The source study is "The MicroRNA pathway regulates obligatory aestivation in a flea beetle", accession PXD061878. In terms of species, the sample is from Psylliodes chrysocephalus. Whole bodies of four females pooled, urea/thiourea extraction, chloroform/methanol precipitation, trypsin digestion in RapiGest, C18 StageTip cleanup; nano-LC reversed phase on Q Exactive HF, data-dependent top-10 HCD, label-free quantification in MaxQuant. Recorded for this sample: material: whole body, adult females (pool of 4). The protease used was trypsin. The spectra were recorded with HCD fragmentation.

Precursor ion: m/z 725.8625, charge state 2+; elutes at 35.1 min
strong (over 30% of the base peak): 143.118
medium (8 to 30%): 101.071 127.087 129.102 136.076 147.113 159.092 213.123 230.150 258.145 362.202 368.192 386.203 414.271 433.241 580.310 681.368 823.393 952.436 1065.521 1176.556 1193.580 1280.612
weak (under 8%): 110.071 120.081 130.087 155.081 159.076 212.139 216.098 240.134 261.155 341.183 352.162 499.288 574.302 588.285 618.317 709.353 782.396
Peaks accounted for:
101.07: immonium Q
120.08: immonium F
129.10: y1-H2O
130.09: y1-NH3
143.12: a1
147.11: y1
216.10: int. SQ
230.15: a2
240.13: b2-H2O
258.15: b2
261.16: y2
362.20: y3
368.19: b3-H2O
386.20: b3
433.24: y4
499.29: b4
580.31: y5
588.29: y10-H2O^2
709.35: y6
823.39: y7
952.44: y8
1065.52: y9
1176.56: y10-NH3
1193.58: y10
1280.61: y11
Peptide candidates:
#1 [+57.0215]-LSQIENEFATNK: 0.85
Theoretical neutral mass: 1449.7100 Da | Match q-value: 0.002 | Protein's organism: Psylliodes chrysocephalus | Precursor neutral mass: 1449.710 Da | Stretches of unproven order: none